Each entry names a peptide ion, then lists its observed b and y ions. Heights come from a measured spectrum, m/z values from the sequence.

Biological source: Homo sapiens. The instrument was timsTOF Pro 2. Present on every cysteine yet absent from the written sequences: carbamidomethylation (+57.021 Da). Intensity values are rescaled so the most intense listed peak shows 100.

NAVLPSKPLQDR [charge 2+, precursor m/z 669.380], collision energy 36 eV
285.156	87	b3
398.240	69	b4
418.204	56	y3
495.293	52	b5
628.341	64	y5
756.436	54	y6
843.468	57	y7
940.521	100	y8
1053.605	43	y9
1152.674	46	y10

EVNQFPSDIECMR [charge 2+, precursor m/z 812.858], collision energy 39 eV
229.118	59	b2
466.190	47	y3
471.220	44	b4
595.233	44	y4
618.288	53	b5
708.317	78	y5
715.341	51	b6
802.373	31	b7
823.344	42	y6
910.376	100	y7
1007.428	71	y8
1154.497	36	y9
1282.555	15	y10
1396.598	34	y11

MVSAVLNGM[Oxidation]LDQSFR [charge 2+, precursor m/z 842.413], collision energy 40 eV
231.116	90	b2
389.185	49	b4
409.219	79	y3
488.254	80	b5
537.278	37	y4
601.338	41	b6
652.305	45	y5
765.389	70	y6
912.424	100	y7
969.446	60	y8

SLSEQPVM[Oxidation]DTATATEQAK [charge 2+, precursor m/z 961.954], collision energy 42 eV
288.155	100	b3
346.208	55	y3
417.198	47	b4
475.251	54	y4
545.257	36	b5
576.299	53	y5
647.336	51	y6
741.378	39	b7
748.384	43	y7
819.421	37	y8
888.413	32	b8
920.468	26	y9
1003.440	20	b9
1035.495	85	y10
1182.531	43	y11
1281.599	42	y12
1378.652	38	y13